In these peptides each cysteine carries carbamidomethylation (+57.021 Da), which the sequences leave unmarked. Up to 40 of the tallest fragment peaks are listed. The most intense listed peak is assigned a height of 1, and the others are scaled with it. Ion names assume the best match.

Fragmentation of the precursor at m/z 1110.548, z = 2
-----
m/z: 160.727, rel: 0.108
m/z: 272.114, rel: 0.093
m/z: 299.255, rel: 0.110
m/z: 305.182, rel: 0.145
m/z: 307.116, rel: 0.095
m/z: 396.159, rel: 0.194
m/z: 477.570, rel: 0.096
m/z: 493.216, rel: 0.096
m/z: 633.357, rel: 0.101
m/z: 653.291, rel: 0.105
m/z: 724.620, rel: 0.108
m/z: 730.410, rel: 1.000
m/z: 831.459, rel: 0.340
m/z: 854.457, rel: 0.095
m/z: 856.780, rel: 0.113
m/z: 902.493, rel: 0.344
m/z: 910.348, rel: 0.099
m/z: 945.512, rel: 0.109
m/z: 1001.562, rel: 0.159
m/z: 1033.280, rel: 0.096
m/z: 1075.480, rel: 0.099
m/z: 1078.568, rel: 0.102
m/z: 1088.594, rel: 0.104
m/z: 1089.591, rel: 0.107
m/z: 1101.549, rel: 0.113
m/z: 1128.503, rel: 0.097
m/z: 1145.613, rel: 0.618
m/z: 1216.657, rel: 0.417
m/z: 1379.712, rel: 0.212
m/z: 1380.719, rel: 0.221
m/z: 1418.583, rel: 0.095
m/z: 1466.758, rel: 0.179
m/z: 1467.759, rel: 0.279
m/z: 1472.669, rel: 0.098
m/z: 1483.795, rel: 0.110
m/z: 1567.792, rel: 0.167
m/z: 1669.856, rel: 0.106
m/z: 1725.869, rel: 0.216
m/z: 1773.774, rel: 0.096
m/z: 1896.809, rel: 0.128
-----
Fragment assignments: y3 = 305.182, y7 = 633.357, y8 = 730.410, y9 = 831.459, y10 = 902.493, y11 = 1001.562, y12 = 1088.594, y13 = 1145.613, y14 = 1216.657, y15 = 1379.712, y16 = 1466.758, y17 = 1567.792, y19 = 1725.869, b3 = 396.159, b6 = 653.291, b10 = 1075.480, b15-H2O = 1472.669, p-H2O++ = 1101.549, y12 iso1 = 1089.591, y15 iso1 = 1380.719, y16 iso1 = 1467.759
Rank 1: FTM[Oxidation]VGTTSYAGSVATPGTAVGTK, probability 99%
Molecular formula: C96H154N24O34S | Explained intensity: 73% | Cleavages seen: 14 of 22

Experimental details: The origin of the sample is Dehalococcoides mccartyi CBDB1. Sample details: strain: CBDB1; material: cells; medium: carbonate-buffered synthetic medium with acetate, hydrogen and 1,2,3-trichlorobenzene. Enzyme: trypsin.